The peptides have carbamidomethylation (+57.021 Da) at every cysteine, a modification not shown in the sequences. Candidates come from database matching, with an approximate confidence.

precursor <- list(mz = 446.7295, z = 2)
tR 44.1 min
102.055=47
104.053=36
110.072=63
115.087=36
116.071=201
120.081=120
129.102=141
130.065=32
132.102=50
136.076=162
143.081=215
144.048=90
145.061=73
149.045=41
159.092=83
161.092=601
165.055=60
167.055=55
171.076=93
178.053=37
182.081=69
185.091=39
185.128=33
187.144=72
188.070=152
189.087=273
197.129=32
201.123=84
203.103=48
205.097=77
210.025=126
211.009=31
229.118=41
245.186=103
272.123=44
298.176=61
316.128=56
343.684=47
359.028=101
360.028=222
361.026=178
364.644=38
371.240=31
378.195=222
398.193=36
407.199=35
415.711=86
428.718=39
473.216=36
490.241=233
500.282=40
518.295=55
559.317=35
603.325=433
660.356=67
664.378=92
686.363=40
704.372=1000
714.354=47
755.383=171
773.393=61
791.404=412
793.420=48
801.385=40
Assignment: TSTLREW 99%
PTMs: none; Formula: C39H61N11O13; Theoretical neutral mass: 891.4450 Da; Error: -0.7 ppm; Backbone bonds with an ion: 6 of 6; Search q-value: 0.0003; Source protein: Dedicator of cytokinesis protein 5 (DOCK5, Q9H7D0); Residues: 92-98; Observed mass: 891.444 Da
Explained peaks:
102.055=47 "imm E"
104.053=36 "?"
110.072=63 "?"
115.087=36 "?"
116.071=201 "?"
120.081=120 "?"
129.102=141 "?"
130.065=32 "?"
132.102=50 "?"
136.076=162 "?"
143.081=215 "?"
144.048=90 "?"
145.061=73 "?"
149.045=41 "?"
159.092=83 "imm W"
161.092=601 "a2"
165.055=60 "?"
167.055=55 "?"
171.076=93 "b2-H2O"
178.053=37 "?"
182.081=69 "?"
185.091=39 "?"
185.128=33 "?"
187.144=72 "?"
188.070=152 "?"
189.087=273 "b2"
197.129=32 "?"
201.123=84 "?"
203.103=48 "?"
205.097=77 "y1"
210.025=126 "?"
211.009=31 "?"
229.118=41 "?"
245.186=103 "?"
272.123=44 "b3-H2O"
298.176=61 "?"
316.128=56 "y2-H2O"
343.684=47 "y5-H2O²⁺"
359.028=101 "?"
360.028=222 "?"
361.026=178 "?"
364.644=38 "?"
371.240=31 "int TLR"
378.195=222 "?"
398.193=36 "?"
407.199=35 "?"
415.711=86 "?"
428.718=39 "?"
473.216=36 "y3-NH3"
490.241=233 "y3"
500.282=40 "int TLRE"
518.295=55 "?"
559.317=35 "b5"
603.325=433 "y4"
660.356=67 "?"
664.378=92 "?"
686.363=40 "y5-H2O"
704.372=1000 "y5"
714.354=47 "?"
755.383=171 "?"
773.393=61 "y6-H2O"
791.404=412 "y6"
793.420=48 "?"
801.385=40 "?"

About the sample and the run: This sample is of Homo sapiens origin. Experimental condition: material: prefrontal cortex, sarkosyl-insoluble filament extract; clinical group: FTLD-TDP type C; extract: sarkosyl-insoluble, chymotrypsin digest; fraction: 1. Proteins were proteolysed with chymotrypsin. Spectra from Q Exactive Plus, fragmentation method HCD.